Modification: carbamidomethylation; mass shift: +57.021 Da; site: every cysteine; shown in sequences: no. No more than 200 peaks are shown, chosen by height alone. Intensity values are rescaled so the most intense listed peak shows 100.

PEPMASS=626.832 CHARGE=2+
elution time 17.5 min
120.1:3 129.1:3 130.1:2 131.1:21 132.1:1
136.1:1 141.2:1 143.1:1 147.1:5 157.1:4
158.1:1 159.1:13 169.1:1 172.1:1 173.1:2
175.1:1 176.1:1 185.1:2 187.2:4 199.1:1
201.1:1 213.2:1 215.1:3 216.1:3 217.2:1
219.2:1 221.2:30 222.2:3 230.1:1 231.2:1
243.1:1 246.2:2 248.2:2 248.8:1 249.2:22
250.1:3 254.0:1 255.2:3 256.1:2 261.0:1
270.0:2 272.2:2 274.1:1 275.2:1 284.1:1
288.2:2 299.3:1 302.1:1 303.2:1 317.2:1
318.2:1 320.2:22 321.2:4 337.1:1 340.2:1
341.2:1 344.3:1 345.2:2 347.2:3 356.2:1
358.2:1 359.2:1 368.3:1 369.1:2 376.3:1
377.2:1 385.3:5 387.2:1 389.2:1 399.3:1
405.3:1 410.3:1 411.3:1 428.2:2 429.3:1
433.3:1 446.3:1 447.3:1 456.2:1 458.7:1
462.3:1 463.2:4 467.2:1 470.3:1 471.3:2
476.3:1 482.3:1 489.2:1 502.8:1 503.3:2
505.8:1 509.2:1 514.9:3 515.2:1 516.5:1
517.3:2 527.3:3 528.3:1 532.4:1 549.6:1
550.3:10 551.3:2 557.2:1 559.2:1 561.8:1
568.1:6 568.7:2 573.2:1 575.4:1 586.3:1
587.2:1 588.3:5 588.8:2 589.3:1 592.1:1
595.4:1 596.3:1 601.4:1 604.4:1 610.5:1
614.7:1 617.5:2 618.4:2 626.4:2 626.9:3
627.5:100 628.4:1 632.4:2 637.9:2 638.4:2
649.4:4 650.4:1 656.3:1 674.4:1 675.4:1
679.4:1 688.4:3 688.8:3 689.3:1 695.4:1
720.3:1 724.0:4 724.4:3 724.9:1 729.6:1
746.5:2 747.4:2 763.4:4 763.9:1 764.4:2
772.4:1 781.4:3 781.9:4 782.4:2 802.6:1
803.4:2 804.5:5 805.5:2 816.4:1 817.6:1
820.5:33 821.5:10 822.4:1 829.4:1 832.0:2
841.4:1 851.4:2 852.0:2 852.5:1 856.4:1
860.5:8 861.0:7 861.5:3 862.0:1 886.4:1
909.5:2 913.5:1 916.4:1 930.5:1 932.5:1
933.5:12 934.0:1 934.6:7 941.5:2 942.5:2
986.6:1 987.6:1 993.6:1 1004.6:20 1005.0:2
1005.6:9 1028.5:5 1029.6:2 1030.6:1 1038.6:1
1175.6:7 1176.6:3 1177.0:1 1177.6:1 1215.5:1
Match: TFAIGNVSSQTK
P(correct): 99%
Modified residues: none
Monoisotopic mass: 1251.6459 Da
Explained intensity: 33%
Order taken from the database: T1-F2
Fragment ions: 820.5 y8, 221.2 a2, 249.2 b2, 320.2 b3, 1004.6 y10, 933.5 y9, 550.3 y5, 821.5 y8 iso1, 1005.6 b10, 860.5 b9-NH3, 147.1 y1, 463.2 y4, 763.4 y7, 649.4 y6, 129.1 y1-H2O, 120.1 imm(F), 551.3 y5 iso1, 248.2 y2, 405.3 a4, 376.3 y3, 650.4 y6 iso1, 604.4 b6, 532.4 y5-H2O, 986.6 y10-H2O, 462.3 a5, 433.3 b4

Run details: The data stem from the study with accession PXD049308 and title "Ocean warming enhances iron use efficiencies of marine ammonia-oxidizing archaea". The sample was obtained from Nitrosopumilus maritimus SCM1. Proteolytic enzyme: trypsin. These spectra were measured on Orbitrap Fusion. Fragments were measured at unit resolution, so match them within 0.5 m/z.